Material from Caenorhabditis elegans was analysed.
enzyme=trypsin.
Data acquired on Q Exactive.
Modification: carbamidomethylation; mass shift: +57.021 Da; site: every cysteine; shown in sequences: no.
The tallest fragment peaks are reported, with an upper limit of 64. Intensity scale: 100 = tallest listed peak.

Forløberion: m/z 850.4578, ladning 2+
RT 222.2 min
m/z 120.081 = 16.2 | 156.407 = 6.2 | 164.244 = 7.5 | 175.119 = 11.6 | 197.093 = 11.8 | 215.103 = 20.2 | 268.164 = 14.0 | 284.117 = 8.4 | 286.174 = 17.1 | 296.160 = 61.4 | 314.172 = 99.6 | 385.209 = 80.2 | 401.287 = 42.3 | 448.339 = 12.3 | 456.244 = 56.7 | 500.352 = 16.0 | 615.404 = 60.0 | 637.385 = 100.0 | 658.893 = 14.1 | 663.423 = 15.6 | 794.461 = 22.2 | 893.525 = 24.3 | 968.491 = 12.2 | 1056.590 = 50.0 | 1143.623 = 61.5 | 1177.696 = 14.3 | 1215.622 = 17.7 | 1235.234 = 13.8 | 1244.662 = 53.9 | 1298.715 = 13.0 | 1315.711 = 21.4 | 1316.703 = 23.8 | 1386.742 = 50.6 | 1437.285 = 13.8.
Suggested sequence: (+42.01)-ATVAATSYVMYVILR, probability 99%
Modifications: acetylation on the N-terminus | Elemental formula: C78H126N18O22S | Error: -0.3 ppm | Share of listed intensity explained: 70% | Bond coverage: 12 of 14 | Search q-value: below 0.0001 | Source protein: peptidyl-tRNA hydrolase (CELE_Y94H6A.12, A7WK43) | Residues: 2-16 | Protein's organism: Caenorhabditis elegans | Precursor neutral mass: 1698.901 Da | Residues whose order the peaks leave open: A1-T2
Ions assigned: 175.119 is y1; 197.093 is b2-H2O; 215.103 is b2; 286.174 is a3; 296.160 is b3-H2O; 314.172 is b3; 385.209 is b4; 401.287 is y3; 456.244 is b5; 500.352 is y4; 663.423 is y5; 794.461 is y6; 893.525 is y7; 1056.590 is y8; 1143.623 is y9; 1244.662 is y10; 1315.711 is y11; 1316.703 is y11 isotope; 1386.742 is y12